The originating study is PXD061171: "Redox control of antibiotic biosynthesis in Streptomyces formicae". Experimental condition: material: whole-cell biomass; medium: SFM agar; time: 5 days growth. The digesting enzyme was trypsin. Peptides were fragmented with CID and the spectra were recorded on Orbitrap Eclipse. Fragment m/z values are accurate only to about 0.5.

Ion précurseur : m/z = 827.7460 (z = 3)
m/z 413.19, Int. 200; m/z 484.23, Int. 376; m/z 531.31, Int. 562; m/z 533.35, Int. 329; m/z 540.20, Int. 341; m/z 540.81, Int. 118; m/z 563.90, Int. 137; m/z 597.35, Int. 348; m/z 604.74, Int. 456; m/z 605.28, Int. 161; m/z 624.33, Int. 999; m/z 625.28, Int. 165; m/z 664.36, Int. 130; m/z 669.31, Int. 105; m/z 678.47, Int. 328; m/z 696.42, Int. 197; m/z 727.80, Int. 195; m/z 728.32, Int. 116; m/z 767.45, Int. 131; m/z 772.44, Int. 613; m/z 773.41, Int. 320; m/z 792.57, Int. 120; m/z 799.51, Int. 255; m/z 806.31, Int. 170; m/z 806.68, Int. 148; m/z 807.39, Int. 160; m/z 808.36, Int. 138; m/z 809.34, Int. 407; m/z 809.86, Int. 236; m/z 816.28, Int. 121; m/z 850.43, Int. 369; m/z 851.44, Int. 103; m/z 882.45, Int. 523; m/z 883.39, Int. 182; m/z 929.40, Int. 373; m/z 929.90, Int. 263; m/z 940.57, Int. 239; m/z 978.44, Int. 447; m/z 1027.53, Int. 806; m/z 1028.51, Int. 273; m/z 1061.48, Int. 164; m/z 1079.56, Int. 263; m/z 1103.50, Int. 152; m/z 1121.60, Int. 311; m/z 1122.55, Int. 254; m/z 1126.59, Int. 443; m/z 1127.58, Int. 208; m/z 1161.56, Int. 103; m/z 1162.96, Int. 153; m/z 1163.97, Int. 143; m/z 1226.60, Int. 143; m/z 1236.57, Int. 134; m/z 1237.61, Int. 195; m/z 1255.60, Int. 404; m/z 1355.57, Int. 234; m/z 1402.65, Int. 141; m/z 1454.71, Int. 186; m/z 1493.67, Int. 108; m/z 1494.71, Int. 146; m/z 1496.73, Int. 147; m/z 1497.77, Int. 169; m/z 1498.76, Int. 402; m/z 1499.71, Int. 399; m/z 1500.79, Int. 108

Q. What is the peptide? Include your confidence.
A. [TMTpro]-GFDPEQTFEVSDEVLAHTR
ID confidence: 0.99
Next best: none found

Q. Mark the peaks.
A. 413.19: y3 | 484.23: y4 | 563.90: y10(2+) | 597.35: y5 | 624.33: b3 | 625.28: b3+i | 669.31: b9-18(2+) | 678.47: b9(2+) | 696.42: y6 | 727.80: b10(2+) | 816.28: y14(2+) | 850.43: b5 | 851.44: b5+i | 929.40: y16(2+) | 940.57: y8 | 978.44: b6 | 1027.53: y9 | 1028.51: y9+i | 1061.48: b7-18 | 1079.56: b7 | 1103.50: b17(2+) | 1126.59: y10 | 1127.58: y10+i | 1226.60: b8 | 1237.61: y11-18 | 1255.60: y11 | 1355.57: b9 | 1402.65: y12 | 1454.71: b10

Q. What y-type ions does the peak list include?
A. y3, y4, y5, y6, y8, y9, y10, y11, y12, y14 and y16.

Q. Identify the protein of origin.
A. Transketolase (KY5_1859, A0A291Q5W8), residues 297 to 315.

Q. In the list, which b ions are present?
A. b3, b5, b6, b7, b8, b9, b10 and b17.

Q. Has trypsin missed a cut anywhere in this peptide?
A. There are none.